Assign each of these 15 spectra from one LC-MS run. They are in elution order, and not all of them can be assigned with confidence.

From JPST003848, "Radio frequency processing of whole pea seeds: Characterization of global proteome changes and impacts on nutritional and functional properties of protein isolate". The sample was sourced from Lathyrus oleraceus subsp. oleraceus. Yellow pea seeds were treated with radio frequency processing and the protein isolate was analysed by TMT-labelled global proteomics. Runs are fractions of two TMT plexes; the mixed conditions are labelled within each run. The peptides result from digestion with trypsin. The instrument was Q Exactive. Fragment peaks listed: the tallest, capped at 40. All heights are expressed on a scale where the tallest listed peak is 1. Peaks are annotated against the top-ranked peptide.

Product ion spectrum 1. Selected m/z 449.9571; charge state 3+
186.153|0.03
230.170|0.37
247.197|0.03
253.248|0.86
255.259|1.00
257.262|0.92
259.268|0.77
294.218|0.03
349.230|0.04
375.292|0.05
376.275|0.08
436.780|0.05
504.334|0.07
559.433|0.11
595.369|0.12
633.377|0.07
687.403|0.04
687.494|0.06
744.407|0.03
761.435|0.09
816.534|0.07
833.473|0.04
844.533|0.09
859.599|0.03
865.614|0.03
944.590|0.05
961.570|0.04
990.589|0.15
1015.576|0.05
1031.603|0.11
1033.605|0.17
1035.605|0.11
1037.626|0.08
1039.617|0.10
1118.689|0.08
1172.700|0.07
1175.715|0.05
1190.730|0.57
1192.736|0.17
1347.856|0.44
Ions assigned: none
Match: no confident match

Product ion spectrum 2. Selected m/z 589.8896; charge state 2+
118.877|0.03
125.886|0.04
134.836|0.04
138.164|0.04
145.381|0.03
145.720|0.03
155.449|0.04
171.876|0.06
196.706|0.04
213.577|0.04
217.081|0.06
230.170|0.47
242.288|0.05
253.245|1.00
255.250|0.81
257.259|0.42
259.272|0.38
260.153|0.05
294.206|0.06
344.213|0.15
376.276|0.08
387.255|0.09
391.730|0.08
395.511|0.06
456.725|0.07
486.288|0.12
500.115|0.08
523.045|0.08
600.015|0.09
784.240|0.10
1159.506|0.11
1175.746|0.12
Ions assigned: none
Match: no peptide assigned

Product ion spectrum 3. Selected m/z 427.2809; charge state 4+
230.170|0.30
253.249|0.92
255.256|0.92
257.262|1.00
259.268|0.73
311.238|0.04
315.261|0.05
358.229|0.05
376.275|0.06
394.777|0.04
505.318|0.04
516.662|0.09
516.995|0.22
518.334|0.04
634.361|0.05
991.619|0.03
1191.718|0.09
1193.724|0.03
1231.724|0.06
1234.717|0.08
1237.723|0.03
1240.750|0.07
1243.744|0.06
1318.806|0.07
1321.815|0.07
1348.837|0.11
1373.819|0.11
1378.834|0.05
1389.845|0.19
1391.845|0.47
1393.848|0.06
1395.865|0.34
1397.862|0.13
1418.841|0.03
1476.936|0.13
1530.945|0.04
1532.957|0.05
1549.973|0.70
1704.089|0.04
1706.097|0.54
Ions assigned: none
Match: no confident match

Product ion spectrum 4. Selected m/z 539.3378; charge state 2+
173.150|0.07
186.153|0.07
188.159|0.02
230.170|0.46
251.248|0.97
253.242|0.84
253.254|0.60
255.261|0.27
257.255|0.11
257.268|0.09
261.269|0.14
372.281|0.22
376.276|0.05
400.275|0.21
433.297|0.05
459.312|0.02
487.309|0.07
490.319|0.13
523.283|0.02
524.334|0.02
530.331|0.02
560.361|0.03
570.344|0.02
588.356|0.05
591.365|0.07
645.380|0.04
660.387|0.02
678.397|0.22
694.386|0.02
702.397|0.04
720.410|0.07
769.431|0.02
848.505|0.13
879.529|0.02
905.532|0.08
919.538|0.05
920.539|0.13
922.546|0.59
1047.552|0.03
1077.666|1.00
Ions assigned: none
Match: no peptide assigned

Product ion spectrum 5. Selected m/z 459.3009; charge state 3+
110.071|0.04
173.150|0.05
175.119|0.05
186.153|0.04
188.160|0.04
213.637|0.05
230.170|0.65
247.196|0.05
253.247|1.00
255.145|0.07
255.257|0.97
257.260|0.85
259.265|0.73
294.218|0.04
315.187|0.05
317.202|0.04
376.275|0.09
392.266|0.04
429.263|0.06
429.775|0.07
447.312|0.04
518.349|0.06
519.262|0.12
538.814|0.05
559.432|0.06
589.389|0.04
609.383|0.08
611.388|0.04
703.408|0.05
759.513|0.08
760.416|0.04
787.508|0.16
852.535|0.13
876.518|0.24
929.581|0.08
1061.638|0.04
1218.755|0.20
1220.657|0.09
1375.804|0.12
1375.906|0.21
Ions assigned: y_1 at 376.275; y_2 at 447.312; y_3 at 518.349; y_4 at 589.389; b_1(2+) at 294.218; b_3 at 787.508; b_4(2+) at 429.775; b_5 at 929.581; a_1 at 559.432; a_3 at 759.513; cleaved tag at 230.170
Match: (tmt)-K(tmt)AEAAAK(tmt) (confidence 0.85)
Modifications: a TMT 6/10/11-plex tag on the N-terminus, a TMT 6/10/11-plex tag on K1 and a TMT 6/10/11-plex tag on K7 | Elemental formula: C53[13C]12H113N12[15N]3O16 | Precursor mass error: +0.4 ppm | Order not shown by the fragments: A2-E3

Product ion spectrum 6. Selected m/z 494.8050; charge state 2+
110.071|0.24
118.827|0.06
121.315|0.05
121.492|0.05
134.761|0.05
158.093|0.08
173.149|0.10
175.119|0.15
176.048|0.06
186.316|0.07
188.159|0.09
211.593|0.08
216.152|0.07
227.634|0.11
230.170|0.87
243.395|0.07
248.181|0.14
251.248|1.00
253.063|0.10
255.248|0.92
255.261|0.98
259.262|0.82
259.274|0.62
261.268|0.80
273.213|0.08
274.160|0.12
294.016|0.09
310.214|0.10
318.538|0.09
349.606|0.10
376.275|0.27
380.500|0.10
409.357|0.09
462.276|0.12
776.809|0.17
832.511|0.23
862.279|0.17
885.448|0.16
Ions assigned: none
Match: no peptide assigned

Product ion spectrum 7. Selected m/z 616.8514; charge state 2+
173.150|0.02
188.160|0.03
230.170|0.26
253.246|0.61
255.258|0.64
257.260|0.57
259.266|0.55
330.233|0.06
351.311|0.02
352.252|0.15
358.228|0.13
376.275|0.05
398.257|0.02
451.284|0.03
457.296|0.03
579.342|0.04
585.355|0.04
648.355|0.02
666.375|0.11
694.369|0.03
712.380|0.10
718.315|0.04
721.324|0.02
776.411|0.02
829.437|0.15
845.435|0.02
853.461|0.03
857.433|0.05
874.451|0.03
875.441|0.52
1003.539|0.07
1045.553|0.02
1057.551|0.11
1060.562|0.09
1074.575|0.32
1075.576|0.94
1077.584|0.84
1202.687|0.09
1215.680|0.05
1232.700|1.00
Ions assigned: none
Match: no confident match

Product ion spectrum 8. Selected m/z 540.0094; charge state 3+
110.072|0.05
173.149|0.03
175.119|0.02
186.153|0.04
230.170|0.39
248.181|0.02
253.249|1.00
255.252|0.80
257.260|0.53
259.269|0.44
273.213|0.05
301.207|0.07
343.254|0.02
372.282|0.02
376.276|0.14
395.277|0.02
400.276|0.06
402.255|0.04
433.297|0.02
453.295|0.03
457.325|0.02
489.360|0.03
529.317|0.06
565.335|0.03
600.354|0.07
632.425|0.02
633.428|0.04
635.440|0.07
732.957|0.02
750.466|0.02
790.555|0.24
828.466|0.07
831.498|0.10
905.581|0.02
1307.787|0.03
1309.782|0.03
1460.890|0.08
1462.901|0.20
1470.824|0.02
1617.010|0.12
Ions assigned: y_1 at 376.276; y_2 at 489.360; b_3 at 831.498; b_6(2+) at 565.335; cleaved tag at 230.170
Match: (tmt)-DK(tmt)EVAQLK(tmt) (confidence 0.40)

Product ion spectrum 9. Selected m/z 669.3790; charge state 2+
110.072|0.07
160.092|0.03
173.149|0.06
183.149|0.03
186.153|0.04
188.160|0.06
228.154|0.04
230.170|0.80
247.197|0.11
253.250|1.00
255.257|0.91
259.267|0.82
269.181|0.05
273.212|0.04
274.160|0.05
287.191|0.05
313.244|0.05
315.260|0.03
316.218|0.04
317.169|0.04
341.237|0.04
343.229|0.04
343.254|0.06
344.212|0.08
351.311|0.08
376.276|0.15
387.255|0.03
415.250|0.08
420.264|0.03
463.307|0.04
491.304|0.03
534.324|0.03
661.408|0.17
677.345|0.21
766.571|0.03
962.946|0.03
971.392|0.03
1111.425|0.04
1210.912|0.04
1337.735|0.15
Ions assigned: y_1 at 376.276; y_2 at 463.307; y_4 at 661.408; b_1 at 287.191; b_2 at 415.250; b_4 at 677.345; a_2 at 387.255; a_3 at 534.324; cleaved tag at 230.170
Match: (tmt)-GQFDPTSK(tmt) (confidence 0.80)

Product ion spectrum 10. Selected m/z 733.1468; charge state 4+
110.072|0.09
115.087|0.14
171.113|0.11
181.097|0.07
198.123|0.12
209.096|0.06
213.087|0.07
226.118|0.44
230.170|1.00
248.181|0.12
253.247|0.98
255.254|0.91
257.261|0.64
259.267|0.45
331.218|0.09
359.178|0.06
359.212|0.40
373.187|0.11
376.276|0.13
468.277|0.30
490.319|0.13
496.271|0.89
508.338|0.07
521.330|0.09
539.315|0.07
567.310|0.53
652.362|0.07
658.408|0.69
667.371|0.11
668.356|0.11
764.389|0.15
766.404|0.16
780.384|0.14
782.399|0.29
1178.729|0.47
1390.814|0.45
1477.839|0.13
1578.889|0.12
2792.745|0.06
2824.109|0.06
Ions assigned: none
Match: not identified

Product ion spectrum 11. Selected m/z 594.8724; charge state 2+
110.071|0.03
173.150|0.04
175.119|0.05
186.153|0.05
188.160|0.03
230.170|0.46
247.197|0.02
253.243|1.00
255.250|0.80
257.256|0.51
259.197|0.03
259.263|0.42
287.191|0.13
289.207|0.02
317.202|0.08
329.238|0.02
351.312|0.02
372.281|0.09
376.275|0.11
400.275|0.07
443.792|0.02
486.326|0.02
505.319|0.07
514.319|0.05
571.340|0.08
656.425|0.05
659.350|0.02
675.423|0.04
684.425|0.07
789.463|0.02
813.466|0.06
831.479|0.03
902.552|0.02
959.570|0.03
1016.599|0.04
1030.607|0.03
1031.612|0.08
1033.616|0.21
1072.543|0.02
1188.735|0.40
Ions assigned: y_1 at 376.275; y_2 at 505.319; y_4 at 675.423; y_5 at 789.463; y_6 at 902.552; b_1 at 287.191; b_2 at 400.275; b_3 at 514.319; b_4 at 571.340; b_5 at 684.425; b_6 at 813.466; a_1 at 259.197; a_2 at 372.281; a_3 at 486.326; a_5 at 656.425; precursor at 1188.735; cleaved tag at 230.170
Match: (tmt)-GINGLEK(tmt) (confidence 0.90)
Modifications: a TMT 6/10/11-plex tag on the N-terminus and a TMT 6/10/11-plex tag on K7 | Elemental formula: C47[13C]8H95N11[15N]2O15 | Precursor mass error: +1.9 ppm | Protein match: glucose-6-phosphate 1-epimerase (KIW84_014049, A0A9D5GYM1) | Order not shown by the fragments: none

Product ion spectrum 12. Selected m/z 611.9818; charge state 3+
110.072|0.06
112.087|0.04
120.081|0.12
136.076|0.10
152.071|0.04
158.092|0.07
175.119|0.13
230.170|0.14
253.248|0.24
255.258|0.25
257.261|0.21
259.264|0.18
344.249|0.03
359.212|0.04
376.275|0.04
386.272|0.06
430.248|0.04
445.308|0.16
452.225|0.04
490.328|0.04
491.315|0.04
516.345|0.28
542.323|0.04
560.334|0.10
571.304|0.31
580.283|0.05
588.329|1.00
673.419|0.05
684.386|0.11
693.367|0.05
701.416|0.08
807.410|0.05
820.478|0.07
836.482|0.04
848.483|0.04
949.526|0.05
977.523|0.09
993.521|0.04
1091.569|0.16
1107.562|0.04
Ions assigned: y_1 at 175.119; y_5 at 560.334; y_6 at 673.419; b_1 at 359.212; y_1-NH3 at 158.092; y_5-H2O at 542.323; H immonium at 110.072; R-NH3 immonium at 112.087; cleaved tag at 230.170
Match: (tmt)-ELHSM(ox)SGSSLSAARR (confidence 0.45); (tmt)-AATRQDAAGVASAEMR (confidence 0.10)
The fragments do not clearly separate these candidates.

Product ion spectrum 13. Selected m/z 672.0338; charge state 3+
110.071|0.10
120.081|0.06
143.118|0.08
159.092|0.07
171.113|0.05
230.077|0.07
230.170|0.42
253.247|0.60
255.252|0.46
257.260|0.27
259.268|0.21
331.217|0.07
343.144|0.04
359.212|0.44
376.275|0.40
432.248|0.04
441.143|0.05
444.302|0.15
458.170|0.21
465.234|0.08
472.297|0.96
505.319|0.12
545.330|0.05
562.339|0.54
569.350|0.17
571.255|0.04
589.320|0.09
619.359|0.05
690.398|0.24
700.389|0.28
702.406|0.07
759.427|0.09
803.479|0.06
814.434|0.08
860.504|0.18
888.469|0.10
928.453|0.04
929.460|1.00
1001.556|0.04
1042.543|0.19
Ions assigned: y_1 at 376.275; y_4 at 619.359; y_5 at 690.398; b_2 at 432.248; b_3 at 545.330; b_5 at 759.427; b_6 at 888.469; b_7 at 1001.556; H immonium at 110.071; W immonium at 159.092; cleaved tag at 230.170
Match: (tmt)-AMLVDEIWHAAGDK(tmt) (confidence 0.90)
Modifications: a TMT 6/10/11-plex tag on the N-terminus and a TMT 6/10/11-plex tag on K14 | Elemental formula: C85[13C]8H146N20[15N]2O25S | Precursor mass error: +1.8 ppm | Protein match: Ubiquinone biosynthesis protein (KIW84_040665, A0A9D4X631) | Order not shown by the fragments: A1-M2, V4-D5, W8-H9, A11-D13
Looks chimeric with: (tmt)-EIPMNDLIGLQGEK(tmt) [z=3] - b_2 at 472.297; y_2 at 505.319; y_3 at 562.339; b_3 at 569.350; b_4 at 700.389; y_5 at 803.479; b_5 at 814.434; y_6 at 860.504; b_6 at 929.460; b_7 at 1042.543

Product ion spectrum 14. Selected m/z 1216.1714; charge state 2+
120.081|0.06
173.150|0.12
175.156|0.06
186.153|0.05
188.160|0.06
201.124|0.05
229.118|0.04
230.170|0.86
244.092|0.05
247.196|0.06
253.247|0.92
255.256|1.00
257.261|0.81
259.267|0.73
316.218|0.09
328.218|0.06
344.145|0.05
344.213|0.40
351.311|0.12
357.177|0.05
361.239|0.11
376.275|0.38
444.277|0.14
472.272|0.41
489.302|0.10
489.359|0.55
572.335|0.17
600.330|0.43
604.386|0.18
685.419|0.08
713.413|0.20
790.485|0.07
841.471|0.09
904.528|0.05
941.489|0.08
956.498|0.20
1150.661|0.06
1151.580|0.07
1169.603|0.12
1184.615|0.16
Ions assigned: none
Match: unidentified

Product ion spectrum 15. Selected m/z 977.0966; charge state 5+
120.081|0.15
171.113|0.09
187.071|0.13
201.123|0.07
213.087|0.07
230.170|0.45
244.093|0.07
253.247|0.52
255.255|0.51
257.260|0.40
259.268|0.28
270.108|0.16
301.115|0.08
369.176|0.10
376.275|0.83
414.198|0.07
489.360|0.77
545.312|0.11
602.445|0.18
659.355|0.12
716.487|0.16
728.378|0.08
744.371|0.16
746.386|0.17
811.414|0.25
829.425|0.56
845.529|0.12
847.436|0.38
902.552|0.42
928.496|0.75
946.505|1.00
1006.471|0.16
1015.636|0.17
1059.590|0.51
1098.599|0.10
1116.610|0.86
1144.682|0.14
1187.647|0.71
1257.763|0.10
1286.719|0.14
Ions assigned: y_1 at 376.275; y_2 at 489.360; y_3 at 602.445; b_5 at 744.371; b_7 at 1006.471; F immonium at 120.081; cleaved tag at 230.170
Match: (tmt)-AQAEDFDAEEGELIK(tmt)EENEQEEEVFDQVGEILGTLIK(tmt) (confidence 0.60)